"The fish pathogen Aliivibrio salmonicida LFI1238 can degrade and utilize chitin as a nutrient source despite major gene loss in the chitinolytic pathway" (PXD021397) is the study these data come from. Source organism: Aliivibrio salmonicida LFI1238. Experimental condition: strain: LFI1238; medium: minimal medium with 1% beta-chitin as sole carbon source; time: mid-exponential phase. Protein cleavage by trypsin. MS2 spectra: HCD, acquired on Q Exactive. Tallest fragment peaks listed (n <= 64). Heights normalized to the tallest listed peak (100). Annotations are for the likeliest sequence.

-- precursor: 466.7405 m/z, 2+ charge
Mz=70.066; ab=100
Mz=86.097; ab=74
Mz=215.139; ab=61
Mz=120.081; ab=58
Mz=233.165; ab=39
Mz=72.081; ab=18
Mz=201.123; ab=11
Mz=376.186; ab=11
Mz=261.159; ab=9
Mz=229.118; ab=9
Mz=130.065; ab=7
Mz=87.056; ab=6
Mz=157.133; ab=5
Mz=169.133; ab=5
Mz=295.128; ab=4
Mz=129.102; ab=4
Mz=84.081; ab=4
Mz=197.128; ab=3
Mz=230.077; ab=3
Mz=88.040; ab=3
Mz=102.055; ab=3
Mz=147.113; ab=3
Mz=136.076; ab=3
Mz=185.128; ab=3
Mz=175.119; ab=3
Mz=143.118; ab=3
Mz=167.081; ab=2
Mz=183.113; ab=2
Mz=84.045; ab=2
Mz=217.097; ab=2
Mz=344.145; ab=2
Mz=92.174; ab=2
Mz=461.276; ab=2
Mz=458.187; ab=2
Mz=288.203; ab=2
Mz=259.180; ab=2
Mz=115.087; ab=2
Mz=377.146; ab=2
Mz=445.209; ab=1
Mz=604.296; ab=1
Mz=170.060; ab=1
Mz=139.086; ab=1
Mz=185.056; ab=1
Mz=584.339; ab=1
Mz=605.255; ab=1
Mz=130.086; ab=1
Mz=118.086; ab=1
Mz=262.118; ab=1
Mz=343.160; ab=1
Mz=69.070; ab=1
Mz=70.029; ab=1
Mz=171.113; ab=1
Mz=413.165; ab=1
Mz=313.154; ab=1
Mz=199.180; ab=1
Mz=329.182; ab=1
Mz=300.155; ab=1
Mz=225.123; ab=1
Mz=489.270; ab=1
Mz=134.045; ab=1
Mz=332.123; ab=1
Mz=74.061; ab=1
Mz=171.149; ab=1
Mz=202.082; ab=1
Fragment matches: y1 (118.086), y2 (215.139), y3 (329.182), b2 (261.159), b3 (376.186), b4 (489.270), b5 (604.296), y2-H2O (197.128), a2 (233.165), a4 (461.276), internal ID-CO (201.123), internal DN-CO (202.082), internal ID (229.118), internal DN (230.077), internal IDN (343.160), internal DID (344.145), internal DIDN (458.187), imm. P (70.066), imm. V (72.081), imm. L/I (86.097), imm. N (87.056), imm. D (88.040), imm. F (120.081)
Match: FIDIDNPV (confidence 0.99)
Modified residues: none
Formula: C43H65N9O14
Precursor error: +1.4 ppm
Matched intensity: 83%
From protein: GTP cyclohydrolase 1 type 2 homolog (VSAL_I0840, B6EHM5)
Protein's organism: Aliivibrio salmonicida
Order not fixed by the main ion series: F1-I2